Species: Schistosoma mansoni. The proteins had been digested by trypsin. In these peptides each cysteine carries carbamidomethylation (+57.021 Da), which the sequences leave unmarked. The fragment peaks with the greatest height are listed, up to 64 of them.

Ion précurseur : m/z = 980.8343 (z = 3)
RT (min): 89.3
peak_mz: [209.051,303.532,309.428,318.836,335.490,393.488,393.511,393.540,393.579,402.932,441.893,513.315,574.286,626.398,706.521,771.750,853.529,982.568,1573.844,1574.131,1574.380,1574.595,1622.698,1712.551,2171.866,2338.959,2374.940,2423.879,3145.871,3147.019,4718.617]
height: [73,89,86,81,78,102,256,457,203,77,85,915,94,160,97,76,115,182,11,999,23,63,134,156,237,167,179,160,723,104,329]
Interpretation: FSTGINFPLEAYEFDNLENILPLQR
Posterior probability: 60%
Precursor neutral mass: 2939.481 Da
Fragment matches:
y4	513.315
internal-PLEAY	574.286
y5	626.398
y7	853.529
y8	982.568